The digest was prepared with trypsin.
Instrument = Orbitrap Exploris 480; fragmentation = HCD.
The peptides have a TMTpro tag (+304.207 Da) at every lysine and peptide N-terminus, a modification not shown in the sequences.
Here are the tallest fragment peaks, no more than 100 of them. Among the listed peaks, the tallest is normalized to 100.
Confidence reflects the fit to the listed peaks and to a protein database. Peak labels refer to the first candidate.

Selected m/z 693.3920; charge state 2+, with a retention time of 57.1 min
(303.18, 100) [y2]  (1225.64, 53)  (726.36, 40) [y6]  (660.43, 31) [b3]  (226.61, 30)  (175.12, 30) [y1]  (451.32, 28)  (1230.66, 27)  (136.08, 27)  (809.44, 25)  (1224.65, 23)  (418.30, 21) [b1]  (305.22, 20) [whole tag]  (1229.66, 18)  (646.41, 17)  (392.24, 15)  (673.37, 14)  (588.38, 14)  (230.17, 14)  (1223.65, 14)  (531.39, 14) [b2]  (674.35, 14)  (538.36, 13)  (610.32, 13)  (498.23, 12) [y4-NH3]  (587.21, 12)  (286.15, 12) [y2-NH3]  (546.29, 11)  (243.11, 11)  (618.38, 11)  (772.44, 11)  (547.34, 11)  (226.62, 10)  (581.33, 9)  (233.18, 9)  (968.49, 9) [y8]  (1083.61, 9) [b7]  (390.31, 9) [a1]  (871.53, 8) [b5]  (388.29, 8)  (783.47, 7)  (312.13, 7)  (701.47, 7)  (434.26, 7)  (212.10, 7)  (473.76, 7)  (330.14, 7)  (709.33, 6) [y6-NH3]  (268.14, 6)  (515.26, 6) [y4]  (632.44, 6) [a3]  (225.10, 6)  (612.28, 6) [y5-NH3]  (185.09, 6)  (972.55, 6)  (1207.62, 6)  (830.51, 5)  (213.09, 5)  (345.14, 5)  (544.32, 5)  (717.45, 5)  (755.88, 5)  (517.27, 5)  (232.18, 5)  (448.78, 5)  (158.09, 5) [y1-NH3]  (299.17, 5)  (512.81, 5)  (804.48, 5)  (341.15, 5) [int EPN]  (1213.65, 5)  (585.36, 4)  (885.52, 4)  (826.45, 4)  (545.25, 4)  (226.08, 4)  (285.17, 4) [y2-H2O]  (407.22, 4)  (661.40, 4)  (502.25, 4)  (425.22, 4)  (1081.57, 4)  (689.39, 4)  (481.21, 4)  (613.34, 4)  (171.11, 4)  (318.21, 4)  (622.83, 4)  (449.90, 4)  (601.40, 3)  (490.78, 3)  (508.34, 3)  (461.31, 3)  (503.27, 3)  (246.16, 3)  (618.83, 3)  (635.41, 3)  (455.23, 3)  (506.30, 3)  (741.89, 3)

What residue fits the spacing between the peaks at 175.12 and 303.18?
Delta = 128.06; match: glutamine (Q) (residue mass 128.06).

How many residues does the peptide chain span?
Number of residues: 9.

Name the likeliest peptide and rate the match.
- LLEPNPDQR [98%]

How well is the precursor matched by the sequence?
Against the calculated m/z of 693.3890, the error is +4.3 ppm.

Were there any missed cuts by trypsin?
No, none.

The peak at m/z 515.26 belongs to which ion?
Peak at m/z 515.26, assigned y4: the last 4 residues (PDQR), charge 1+.